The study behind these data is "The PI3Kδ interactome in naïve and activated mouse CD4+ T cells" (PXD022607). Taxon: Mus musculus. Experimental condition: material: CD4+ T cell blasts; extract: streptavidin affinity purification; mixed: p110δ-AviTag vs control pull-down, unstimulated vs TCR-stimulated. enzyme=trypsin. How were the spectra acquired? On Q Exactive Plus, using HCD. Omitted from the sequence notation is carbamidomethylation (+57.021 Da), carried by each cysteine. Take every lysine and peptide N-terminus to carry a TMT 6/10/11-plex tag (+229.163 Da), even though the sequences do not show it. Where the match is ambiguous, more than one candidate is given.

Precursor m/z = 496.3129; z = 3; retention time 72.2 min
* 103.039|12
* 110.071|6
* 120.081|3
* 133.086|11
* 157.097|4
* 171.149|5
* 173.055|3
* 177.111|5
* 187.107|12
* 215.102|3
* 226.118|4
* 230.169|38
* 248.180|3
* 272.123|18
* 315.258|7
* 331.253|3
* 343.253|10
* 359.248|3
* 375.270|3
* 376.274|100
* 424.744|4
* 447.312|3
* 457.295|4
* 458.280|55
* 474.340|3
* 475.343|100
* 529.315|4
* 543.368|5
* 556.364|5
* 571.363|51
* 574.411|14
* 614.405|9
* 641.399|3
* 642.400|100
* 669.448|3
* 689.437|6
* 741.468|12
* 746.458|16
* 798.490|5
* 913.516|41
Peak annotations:
- 157.097: int(VG)
- 173.055: int(GD)
- 187.107: int(DV-CO)
- 215.102: int(DV)
- 230.169: whole tag
- 272.123: int(VGD)
- 315.258: a1
- 343.253: b1
- 359.248: y1-NH3
- 376.274: y1
- 458.280: b2
- 475.343: y2
- 543.368: a3
- 571.363: b3
- 574.411: y3
- 614.405: a4
- 642.400: b4
- 689.437: y4
- 741.468: b5
- 746.458: y5
- 798.490: b6
- 913.516: b7
Top hit: IDLAVGDVVK
ID confidence: 99%
Precursor mass error: -0.2 ppm; Intensity explained: 88%; Bond coverage: 9 of 9; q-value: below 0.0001; Organism: Mus musculus; Neutral mass: 1485.917 Da; Order taken from the database: none